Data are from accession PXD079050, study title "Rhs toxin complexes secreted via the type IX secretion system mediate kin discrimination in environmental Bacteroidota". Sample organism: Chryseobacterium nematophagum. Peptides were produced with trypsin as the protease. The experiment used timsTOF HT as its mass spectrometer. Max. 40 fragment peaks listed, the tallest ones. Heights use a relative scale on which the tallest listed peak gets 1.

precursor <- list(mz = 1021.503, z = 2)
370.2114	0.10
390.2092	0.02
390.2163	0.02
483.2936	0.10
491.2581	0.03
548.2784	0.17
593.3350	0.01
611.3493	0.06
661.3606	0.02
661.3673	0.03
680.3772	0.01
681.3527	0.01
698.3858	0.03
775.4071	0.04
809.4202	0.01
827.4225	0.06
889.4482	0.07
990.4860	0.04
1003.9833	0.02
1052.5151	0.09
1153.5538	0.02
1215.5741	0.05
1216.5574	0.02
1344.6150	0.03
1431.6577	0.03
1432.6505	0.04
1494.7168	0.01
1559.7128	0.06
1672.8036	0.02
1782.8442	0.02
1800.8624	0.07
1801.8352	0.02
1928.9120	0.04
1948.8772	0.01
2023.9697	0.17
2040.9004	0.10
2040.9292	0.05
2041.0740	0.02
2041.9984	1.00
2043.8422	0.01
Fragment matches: 2041.9984 parent, 548.2784 y5, 483.2936 b4, 370.2114 b3, 1052.5151 y9, 889.4482 y8, 1800.8624 y15, 611.3493 b5, 827.4225 b7, 1559.7128 y13, 1215.5741 y10, 990.4860 b8, 1432.6505 y12 13C, 775.4071 y7, 1928.9120 y16, 698.3858 b6, 1344.6150 y11, 1431.6577 y12, 491.2581 y4, 1782.8442 y15-18, 1153.5538 b9, 1672.8036 y14, 661.3606 y6, 390.2092 y3, 680.3772 b6-18, 681.3527 b6-17, 1494.7168 b12, 593.3350 b5-18, 809.4202 b7-18
Interpretation: IQQIQSEYYNNLGTSQR
Probability correct: 0.99
Modifications: none
Formula: C87H136N26O31
Theoretical neutral mass: 2040.9865 Da
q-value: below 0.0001
Observed mass: 2040.991 Da
Residues whose order the peaks leave open: S15-R17